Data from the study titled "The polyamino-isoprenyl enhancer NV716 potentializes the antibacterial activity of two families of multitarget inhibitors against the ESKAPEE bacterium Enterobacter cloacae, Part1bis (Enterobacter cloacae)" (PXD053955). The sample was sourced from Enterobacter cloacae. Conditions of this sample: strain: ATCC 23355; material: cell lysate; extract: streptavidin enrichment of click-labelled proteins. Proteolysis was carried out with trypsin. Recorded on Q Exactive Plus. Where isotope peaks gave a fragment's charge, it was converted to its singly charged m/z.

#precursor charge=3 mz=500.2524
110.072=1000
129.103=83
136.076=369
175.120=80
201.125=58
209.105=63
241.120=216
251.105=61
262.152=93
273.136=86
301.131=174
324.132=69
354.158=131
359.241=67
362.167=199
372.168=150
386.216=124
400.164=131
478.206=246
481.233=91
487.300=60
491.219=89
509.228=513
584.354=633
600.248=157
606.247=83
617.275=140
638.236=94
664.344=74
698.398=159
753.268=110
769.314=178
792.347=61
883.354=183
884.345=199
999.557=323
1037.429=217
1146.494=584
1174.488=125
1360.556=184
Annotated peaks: y5 at 584.354, y6 at 698.398, b5-NH3 at 600.248, b5 at 617.275, y1 at 175.120, y3 at 359.241, y4 at 487.300
Call: KVC(+57.02)DNPSNPQLAR (99%)
PTMs: carbamidomethylation on C3; Calculated mass: 1497.7358 Da; Error: -0.3 ppm; Share of listed intensity explained: 17%; Cleavages seen: 6 of 12; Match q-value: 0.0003; Observed mass: 1497.735 Da